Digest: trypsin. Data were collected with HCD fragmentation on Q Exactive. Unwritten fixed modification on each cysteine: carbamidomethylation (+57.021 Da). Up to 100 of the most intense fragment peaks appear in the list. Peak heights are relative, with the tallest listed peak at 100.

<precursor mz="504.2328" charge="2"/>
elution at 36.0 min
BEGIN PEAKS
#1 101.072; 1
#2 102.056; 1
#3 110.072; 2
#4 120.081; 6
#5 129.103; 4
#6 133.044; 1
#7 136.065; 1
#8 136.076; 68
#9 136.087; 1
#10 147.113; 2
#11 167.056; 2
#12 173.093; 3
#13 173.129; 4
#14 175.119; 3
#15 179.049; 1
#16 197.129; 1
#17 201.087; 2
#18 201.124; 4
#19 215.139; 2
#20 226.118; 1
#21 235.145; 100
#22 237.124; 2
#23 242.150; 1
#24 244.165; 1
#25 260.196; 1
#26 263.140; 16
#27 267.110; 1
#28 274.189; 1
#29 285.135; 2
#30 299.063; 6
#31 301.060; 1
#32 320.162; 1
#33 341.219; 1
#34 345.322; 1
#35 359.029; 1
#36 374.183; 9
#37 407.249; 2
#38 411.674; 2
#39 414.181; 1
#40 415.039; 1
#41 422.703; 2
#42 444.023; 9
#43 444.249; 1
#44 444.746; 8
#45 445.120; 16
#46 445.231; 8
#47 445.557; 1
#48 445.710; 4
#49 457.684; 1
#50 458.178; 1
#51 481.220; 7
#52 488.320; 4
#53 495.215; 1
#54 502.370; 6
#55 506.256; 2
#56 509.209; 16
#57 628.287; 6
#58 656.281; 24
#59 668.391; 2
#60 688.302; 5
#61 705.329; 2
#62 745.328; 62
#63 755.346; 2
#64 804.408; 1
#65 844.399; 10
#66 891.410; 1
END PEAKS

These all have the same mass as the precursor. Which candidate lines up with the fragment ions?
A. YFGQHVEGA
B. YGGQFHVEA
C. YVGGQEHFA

YVGGQEHFA, labeled C. Matched b and y fragment ions: 2 for A, 2 for B and 8 for C.

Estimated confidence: good
Fragment assignments:
| m/z | ion |
|---|---|
| 235.145 | a2 |
| 136.076 | immonium Y |
| 745.328 | y7 |
| 263.140 | b2 |
| 844.399 | y8 |
| 374.183 | y3 |
| 120.081 | immonium F |
| 688.302 | y6 |
| 422.703 | y8 2+ |
| 110.072 | immonium H |
| 285.135 | internal HF |
| 237.124 | y2 |
| 102.056 | immonium E |
| 101.072 | immonium Q |
| 267.110 | internal EH |
| 414.181 | internal EHF |
| 320.162 | b3 |